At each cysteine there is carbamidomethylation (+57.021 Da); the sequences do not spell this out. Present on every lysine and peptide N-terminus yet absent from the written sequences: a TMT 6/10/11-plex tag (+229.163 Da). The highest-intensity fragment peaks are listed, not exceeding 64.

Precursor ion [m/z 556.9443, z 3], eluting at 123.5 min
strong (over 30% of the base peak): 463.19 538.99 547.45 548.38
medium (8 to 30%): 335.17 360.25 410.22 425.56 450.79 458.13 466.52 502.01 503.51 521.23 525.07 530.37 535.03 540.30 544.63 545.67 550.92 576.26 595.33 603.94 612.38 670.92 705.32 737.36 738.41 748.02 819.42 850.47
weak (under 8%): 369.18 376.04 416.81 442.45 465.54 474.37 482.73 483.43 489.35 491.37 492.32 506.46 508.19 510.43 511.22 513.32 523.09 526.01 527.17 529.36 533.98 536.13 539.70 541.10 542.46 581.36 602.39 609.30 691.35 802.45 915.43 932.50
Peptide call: DYTQLNELQCR
Match probability: 99%
Mods: only the fixed ones
Formula: C67[13C]4H114N19[15N]O24S
Explained intensity: 41%
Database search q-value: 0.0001
From protein: Glutathione peroxidase 2 (Gpx2, P83645)
Measured neutral mass: 1667.811 Da
Order taken from the database: D1-Y2
Ion assignments:
  335.17 y2+
  410.22 y6++
  463.19 y3+
  482.73 b6++
  508.19 b2+
  547.45 b7++
  550.92 prec-H2O+++
  576.26 y4+
  603.94 b8++
  609.30 b3+
  705.32 y5+
  737.36 b4+
  738.41 b4+ isotope
  748.02 b10++
  819.42 y6+
  850.47 b5+
  915.43 y7-NH3+
  932.50 y7+

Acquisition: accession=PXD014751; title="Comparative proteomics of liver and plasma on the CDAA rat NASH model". Taxonomy: Rattus norvegicus. The sample: strain: Han Wistar (RjHan:WI); time: 12 weeks on diet; diet: CDAA and CSAA animals mixed in one TMT plex. Proteolysis was carried out with trypsin. Recorded with CID fragmentation (instrument: Orbitrap Fusion Lumos). Expect fragment mass errors of up to 0.5 m/z.